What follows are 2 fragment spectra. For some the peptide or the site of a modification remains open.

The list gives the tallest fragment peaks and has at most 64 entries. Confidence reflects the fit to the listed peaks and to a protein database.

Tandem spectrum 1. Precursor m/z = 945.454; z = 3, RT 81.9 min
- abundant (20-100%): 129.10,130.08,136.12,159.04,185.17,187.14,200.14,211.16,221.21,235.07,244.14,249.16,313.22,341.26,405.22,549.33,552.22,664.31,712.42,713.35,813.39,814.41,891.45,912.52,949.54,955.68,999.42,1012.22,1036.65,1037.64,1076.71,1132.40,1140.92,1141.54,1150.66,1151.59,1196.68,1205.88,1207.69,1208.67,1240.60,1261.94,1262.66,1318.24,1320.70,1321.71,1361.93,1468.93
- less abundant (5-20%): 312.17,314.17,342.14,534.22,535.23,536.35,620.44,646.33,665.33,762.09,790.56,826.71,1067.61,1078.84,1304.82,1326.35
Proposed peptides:
  STGQLNVNPGTPGSGGGGGGSGNTTTAERSR at M+3 (55%)
  PLFNSTNYTFYFEEEQRAGSFVGK at M+3 (15%)
The evidence is split between these peptides.
Measured neutral mass: 2833.340 Da (M+3 peak)
Ions assigned for the first candidate:
- y2-H2O or b5++, 244.14
- b11++, 535.23
- b20++, 826.71
- b28++, 1207.69

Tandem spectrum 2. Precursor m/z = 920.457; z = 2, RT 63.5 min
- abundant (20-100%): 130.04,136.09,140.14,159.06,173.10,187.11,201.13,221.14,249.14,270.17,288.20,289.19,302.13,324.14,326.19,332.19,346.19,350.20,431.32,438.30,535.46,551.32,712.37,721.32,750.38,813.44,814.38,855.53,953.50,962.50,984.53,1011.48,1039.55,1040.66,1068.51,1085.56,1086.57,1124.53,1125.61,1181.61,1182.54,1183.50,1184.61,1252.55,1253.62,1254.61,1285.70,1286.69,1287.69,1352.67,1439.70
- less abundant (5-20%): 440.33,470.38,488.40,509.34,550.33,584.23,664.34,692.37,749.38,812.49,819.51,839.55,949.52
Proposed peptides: unidentified
Measured neutral mass: 1838.899 Da

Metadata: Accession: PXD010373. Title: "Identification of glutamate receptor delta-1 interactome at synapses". Species: Mus musculus. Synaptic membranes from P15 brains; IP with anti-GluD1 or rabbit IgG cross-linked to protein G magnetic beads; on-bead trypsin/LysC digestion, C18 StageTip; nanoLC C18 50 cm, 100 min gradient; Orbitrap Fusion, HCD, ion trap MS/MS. Recorded for this sample: strain: Swiss; material: brain synaptic membrane fraction; time: postnatal day 15; extract: immunoprecipitation, on-bead tryptic digest. Cleavage enzyme: trypsin. Mass spectrometer Orbitrap Fusion Lumos, fragmentation HCD. Expect fragment mass errors of up to 0.5 m/z.